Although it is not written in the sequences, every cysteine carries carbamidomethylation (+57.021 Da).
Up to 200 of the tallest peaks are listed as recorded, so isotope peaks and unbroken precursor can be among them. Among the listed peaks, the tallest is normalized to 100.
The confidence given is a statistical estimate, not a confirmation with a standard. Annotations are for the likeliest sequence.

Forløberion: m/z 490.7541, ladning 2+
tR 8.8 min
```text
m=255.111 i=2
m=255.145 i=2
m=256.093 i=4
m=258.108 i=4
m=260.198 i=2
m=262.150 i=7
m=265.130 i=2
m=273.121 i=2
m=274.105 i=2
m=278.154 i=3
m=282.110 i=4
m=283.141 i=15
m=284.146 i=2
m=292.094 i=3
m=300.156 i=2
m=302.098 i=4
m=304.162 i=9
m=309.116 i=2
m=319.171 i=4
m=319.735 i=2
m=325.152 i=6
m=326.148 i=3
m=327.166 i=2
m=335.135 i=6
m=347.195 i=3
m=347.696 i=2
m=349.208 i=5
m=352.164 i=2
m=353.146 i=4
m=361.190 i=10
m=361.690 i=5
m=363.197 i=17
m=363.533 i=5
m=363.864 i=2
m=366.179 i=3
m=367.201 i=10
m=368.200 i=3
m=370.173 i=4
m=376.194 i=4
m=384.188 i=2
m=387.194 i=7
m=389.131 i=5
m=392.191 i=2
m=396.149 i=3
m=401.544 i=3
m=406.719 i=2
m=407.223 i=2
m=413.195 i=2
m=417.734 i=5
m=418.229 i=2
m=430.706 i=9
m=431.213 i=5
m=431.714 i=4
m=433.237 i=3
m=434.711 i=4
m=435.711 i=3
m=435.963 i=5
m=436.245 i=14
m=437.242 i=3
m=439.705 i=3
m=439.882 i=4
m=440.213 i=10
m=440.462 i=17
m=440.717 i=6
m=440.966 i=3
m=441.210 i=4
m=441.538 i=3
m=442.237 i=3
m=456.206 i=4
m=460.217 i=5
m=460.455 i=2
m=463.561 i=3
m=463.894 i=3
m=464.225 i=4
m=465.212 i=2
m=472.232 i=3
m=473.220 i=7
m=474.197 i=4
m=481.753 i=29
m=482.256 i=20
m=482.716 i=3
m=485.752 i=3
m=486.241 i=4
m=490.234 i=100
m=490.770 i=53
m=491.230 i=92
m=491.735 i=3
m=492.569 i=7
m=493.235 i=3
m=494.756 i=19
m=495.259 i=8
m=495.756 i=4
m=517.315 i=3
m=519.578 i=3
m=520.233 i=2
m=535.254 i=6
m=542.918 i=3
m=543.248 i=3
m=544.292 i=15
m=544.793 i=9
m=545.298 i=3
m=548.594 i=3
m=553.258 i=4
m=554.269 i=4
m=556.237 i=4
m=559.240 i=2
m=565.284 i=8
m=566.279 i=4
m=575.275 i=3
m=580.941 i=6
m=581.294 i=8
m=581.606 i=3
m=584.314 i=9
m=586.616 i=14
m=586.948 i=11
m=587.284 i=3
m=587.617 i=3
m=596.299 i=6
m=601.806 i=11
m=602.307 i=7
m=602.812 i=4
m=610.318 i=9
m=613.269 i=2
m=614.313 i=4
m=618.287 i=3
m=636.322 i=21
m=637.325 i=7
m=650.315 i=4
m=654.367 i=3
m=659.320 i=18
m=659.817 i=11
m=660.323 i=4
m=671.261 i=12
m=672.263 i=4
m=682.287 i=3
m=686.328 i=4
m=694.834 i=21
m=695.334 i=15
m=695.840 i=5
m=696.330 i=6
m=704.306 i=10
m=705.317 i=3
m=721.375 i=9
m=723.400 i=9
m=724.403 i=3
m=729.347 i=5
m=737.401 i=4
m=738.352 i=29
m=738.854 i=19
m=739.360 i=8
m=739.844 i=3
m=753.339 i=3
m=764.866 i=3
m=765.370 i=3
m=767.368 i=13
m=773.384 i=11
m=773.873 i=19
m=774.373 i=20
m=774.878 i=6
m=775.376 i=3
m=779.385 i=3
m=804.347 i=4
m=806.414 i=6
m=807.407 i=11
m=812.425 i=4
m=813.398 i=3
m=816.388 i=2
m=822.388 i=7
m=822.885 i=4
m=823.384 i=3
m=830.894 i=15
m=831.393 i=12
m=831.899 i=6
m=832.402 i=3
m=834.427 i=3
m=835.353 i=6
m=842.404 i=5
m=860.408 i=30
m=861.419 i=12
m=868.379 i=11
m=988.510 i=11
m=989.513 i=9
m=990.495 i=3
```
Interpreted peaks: 367.20 (y3 +YGK), 610.32 (y5 +KD), 723.40 (y6 +I), 258.11 (b2 +EQ), 614.31 (b5 +IKD), 834.43 (y7-NH3), 596.30 (b5-H2O), 816.39 (b7-H2O), 481.75 (precursor-H2O++), 482.26 (precursor-H2O++ M+1), 724.40 (y6 M+1)
Call: EQIKDYGK (70%); another sequence or form (30%)
Observed mass: 979.494 Da
Probably mixed in: SNPNASADDVKSHAESTTK, 4+, precursor 490.48. Ions: 349.21 (y3), 565.28 (y5), 636.32 (y6), 860.41 (y8), 988.51 (y9)

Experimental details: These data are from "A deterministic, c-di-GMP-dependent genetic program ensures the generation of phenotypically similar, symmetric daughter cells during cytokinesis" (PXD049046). The sample under study is from Myxococcus xanthus. Sample conditions: material: cells; treatment: biotin 100 µM and cephalexin 35 µg/ml; time: 4 h; medium: 1% CTT liquid medium; extract: streptavidin enrichment of biotinylated proteins, on-bead tryptic digest. Proteins were digested with trypsin. Acquisition details: instrument Orbitrap Exploris 480, fragmentation HCD.